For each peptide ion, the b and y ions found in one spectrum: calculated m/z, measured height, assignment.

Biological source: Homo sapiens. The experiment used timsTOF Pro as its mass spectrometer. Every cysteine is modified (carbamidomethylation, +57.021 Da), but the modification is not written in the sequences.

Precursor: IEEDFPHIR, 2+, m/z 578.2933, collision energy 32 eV
243.13 56 b2
288.20 15 y2
372.18 11 b3
425.26 17 y3
487.20 16 b4
522.31 55 y4
669.38 100 y5
784.41 24 y6
868.38 11 b7
913.45 57 y7
981.47 10 b8
1042.50 26 y8

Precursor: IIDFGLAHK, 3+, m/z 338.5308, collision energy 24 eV
227.18 96 b2
284.17 91 y2
342.20 39 b3
355.21 91 y3
468.29 100 y4
525.31 76 y5
672.38 47 y6
787.41 67 y7

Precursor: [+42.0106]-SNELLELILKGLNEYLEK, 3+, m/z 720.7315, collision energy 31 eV
373.14 75 b3
483.25 48 y8^2
486.22 55 b4
547.30 19 y9^2
599.30 20 b5
603.84 47 y10^2
683.40 28 b12^2
728.35 94 b6
781.45 92 y13^2
837.99 100 y14^2
894.53 33 y15^2

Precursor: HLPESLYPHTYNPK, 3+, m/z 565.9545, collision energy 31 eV
251.15 52 b2
358.21 61 y3
428.72 44 y7^2
477.25 53 b4
521.27 51 y4
564.28 52 b5
622.32 100 y5
677.36 63 b6
723.36 87 y12^2
840.43 43 b7
856.43 33 y7
1019.49 24 y8
1132.58 52 y9

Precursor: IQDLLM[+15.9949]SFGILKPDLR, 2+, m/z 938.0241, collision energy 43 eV
288.20 73 y2
357.18 42 b3
403.23 41 y3
470.26 68 b4
500.28 100 y4
583.34 10 b5
628.38 50 y5
730.38 10 b6
741.46 42 y6
817.41 19 b7
854.55 9 y7
911.57 18 y8
964.48 34 b8
1021.50 23 b9
1058.64 32 y9
1145.67 41 y10
1292.70 40 y11
1375.77 24 b12

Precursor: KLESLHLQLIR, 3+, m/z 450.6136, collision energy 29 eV
288.20 19 y2
390.25 63 y6^2
401.29 17 y3
446.79 48 y7^2
458.26 19 b4
475.28 28 b8^2
490.31 47 y8^2
529.35 100 y4
554.83 23 y9^2
571.34 34 b5
611.37 34 y10^2
642.43 100 y5
708.40 34 b6
779.49 76 y6
821.49 5 b7
892.57 27 y7
979.60 16 y8

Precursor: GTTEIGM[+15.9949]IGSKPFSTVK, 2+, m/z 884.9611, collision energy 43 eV
246.18 23 y2
260.12 38 b3
347.23 31 y3
389.17 62 b4
434.26 18 y4
502.25 86 b5
559.27 47 b6
581.33 16 y5
678.38 100 y6
706.31 22 b7
806.48 10 y7
819.39 31 b8
876.41 25 b9
893.51 22 y8
950.53 23 y9
963.45 12 b10
1063.61 13 y10
1091.54 34 b11
1210.65 20 y11
1267.67 16 y12
1380.76 10 y13

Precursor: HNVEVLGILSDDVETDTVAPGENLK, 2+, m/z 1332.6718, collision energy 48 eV
351.18 24 b3
374.24 26 y3
480.22 40 b4
560.30 35 y5
579.29 13 b5
657.36 100 y6
692.37 14 b6
728.39 34 y7
749.39 14 b7
862.48 20 b8
928.51 27 y9
975.56 6 b9
1043.54 12 y10
1144.58 11 y11
1273.63 15 y12
1487.72 40 y14